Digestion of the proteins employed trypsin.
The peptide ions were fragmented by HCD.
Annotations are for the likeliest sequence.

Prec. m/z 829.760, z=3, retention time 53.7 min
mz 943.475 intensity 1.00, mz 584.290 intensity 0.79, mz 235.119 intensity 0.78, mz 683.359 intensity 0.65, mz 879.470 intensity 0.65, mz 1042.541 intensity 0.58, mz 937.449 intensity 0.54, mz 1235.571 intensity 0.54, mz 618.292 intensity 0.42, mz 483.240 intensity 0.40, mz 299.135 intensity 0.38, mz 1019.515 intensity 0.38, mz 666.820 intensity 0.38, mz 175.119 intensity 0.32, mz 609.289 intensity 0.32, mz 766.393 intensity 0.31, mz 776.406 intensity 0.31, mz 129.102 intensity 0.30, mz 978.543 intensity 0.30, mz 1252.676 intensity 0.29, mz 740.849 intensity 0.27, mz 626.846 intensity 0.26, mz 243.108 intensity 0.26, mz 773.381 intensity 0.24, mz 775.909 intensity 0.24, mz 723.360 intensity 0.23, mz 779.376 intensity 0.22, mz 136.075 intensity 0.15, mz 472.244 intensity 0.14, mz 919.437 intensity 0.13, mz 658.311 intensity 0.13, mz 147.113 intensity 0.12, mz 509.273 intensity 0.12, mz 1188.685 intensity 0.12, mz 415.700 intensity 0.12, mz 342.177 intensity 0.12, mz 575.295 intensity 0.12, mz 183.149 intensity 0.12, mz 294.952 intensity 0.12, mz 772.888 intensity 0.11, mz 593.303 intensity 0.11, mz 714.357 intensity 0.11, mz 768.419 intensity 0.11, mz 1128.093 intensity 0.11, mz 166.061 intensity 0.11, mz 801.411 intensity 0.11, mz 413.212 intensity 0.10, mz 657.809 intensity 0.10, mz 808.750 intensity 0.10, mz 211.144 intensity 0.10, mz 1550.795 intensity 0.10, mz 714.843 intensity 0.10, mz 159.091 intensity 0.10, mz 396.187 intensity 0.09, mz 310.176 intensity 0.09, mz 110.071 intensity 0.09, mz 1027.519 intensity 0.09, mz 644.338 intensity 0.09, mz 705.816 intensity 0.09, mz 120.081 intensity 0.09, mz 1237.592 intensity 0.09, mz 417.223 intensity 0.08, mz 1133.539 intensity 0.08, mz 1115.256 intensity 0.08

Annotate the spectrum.
| m/z | ion |
|---|---|
| 110.071 | imm. H |
| 159.091 | imm. W |
| 175.119 | y1 |
| 183.149 | internal PL-CO |
| 211.144 | internal PL |
| 235.119 | b2 |
| 299.135 | internal PSN |
| 342.177 | y6^2+ |
| 396.187 | internal PSNP |
| 415.700 | y7^2+ |
| 417.223 | b4-H2O |
| 472.244 | y8^2+ |
| 483.240 | y4 |
| 509.273 | internal PSNPL |
| 575.295 | b6-H2O |
| 584.290 | y5 |
| 593.303 | b6 |
| 609.289 | b12-H2O^2+ |
| 618.292 | b12^2+ |
| 626.846 | y11^2+ |
| 657.809 | b13-H2O^2+ |
| 658.311 | b13-NH3^2+ |
| 666.820 | b13^2+ |
| 683.359 | y6 |
| 714.357 | b14-H2O^2+ |
| 714.843 | b14-NH3^2+ |
| 723.360 | b14^2+ |
| 766.393 | y7-CH4SO |
| 772.888 | b15^2+ |
| 775.909 | y14^2+ |
| 776.406 | y14^2+ iso1 |
| 779.376 | b7 |
| 919.437 | b9-H2O |
| 937.449 | b9 |
| 943.475 | y8 |
| 978.543 | y9-CH4SO |
| 1042.541 | y9 |
| 1188.685 | y11-CH4SO |
| 1235.571 | b12 |
| 1252.676 | y11 |
| 1550.795 | y14 |

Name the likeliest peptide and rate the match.
PHSLTGWSAPSNPLVIM[Oxidation]VTGNHR [firm]

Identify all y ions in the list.
y1, y4, y5, y6, y7, y8, y9, y11 and y14.

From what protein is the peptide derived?
Killer cell immunoglobulin-like receptor 3DL2 (KIR3DL2, P43630), residues 100 to 122.

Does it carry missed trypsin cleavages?
No missed cleavages.

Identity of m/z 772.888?
m/z 772.888 is assigned as b15^2+, that is, the first 15 residues (PHSLTGWSAPSNPLV), charge 2+.